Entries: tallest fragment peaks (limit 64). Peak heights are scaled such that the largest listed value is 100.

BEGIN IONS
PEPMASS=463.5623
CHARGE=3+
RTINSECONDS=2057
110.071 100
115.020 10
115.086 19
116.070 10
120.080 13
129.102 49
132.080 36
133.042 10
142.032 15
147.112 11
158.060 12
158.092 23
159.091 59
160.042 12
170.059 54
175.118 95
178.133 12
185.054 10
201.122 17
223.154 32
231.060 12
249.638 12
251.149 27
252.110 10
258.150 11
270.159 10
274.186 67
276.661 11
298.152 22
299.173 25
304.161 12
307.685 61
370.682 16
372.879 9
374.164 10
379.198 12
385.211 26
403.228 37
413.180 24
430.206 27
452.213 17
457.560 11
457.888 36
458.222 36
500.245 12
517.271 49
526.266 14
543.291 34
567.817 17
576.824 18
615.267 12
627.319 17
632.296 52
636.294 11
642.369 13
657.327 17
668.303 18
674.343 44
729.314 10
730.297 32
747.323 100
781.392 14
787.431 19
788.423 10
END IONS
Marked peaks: 175.118 y1+ | 274.186 y2+ | 403.228 y3+ | 517.271 y4+ | 632.296 y5+ | 747.323 y6+ | 374.164 y6++ | 158.092 b2++ | 430.206 b3+ | 543.291 b4+ | 379.198 b6++ | 500.245 y4-NH3+ | 615.267 y5-NH3+ | 729.314 y6-H2O+ | 730.297 y6-NH3+ | 298.152 b2-NH3+ | 413.180 b3-NH3+ | 526.266 b4-NH3+ | 370.682 b6-NH3++ | 457.560 prec-H2O+++ | 457.888 prec-NH3+++ | 231.060 internal-DD | 159.091 W immonium | 458.222 prec-NH3+++ 13C
Possible sequences:
#1 WKDIVDDNEVR [0.99]
PTMs: none
Molecular formula: C60H93N17O21
Monoisotopic mass: 1387.6732 Da
Intensity explained: 48%
Bond coverage: 9 of 10
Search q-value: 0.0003
Peptide ends: one end was not made by the enzyme
Residues whose order the peaks leave open: W1-K2

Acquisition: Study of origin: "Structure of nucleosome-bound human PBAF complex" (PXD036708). Organism: Homo sapiens. Sample conditions: strain: Expi293F; material: purified recombinant PBAF complex bound to acetylated nucleosome; treatment: DSS cross-linking with ADP-BeF3. The sample was digested using trypsin. Fragmentation by HCD; spectra measured on Q Exactive.